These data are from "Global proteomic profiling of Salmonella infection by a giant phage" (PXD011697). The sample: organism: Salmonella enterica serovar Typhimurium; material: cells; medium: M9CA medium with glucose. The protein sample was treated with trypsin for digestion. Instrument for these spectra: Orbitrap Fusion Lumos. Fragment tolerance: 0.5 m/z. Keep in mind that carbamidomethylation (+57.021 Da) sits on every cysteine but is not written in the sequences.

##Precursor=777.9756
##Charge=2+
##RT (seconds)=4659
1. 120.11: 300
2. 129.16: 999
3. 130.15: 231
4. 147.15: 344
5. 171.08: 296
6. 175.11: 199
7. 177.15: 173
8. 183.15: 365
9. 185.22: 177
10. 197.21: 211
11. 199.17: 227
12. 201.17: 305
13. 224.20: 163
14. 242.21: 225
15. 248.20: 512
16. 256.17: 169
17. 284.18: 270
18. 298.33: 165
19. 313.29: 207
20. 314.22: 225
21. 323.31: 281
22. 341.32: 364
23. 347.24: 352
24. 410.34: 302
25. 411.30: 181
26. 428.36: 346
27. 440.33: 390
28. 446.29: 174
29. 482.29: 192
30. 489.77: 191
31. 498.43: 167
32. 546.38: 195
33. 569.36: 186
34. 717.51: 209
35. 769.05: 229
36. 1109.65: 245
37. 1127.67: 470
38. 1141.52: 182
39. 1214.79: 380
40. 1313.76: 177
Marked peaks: 147.15 y1 +K, 248.20 y2 +T, 347.24 y3 +V, 446.29 y4 +V, 717.51 y7 +ASL, 1127.67 y11, 1214.79 y12 +S, 1313.76 y13 +V, 242.21 b2 +KL, 341.32 b3 +V, 428.36 b4 +S, 1109.65 b11, 129.16 y1-H2O, 224.20 b2-H2O, 323.31 b3-H2O, 410.34 b4-H2O, 313.29 a3, 769.05 precursor-H2O++
Best candidate: KLVSPEAIASLVVTK (very high, 99%)
Modified residues: none
Formula: C71H127N17O21
Matched intensity: 54%
Backbone bonds with an ion: 8 of 14